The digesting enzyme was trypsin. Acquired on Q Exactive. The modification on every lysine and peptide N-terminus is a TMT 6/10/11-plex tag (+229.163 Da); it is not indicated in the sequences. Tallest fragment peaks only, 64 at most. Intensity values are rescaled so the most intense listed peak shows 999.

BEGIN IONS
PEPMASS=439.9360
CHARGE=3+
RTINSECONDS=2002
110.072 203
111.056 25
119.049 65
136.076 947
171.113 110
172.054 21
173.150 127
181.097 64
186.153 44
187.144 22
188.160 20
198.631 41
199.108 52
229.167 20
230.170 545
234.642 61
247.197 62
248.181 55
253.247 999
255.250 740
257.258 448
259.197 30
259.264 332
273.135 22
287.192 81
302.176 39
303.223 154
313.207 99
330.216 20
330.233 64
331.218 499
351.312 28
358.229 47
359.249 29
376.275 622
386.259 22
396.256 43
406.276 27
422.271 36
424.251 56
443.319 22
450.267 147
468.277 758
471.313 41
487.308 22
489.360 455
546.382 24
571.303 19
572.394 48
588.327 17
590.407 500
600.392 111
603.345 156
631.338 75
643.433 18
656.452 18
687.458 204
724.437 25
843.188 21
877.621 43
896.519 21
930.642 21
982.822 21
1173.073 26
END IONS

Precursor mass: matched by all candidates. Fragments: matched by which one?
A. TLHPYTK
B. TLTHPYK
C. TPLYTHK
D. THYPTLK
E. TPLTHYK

D
Counting the matched b and y ions gives 2 for A, 2 for B, 2 for C, 8 for D and 2 for E.

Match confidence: 0.99
Annotation: 110.072 = immonium H, 136.076 = immonium Y, 171.113 = PT-CO internal, 181.097 = PT-H2O internal, 199.108 = PT internal, 230.170 = intact tag, 234.642 = b2++, 287.192 = y3-NH3++, 303.223 = a1, 331.218 = b1, 359.249 = y1-NH3, 376.275 = y1, 450.267 = b2-H2O, 468.277 = b2, 489.360 = y2, 572.394 = y3-H2O, 590.407 = y3, 603.345 = a3, 631.338 = b3, 687.458 = y4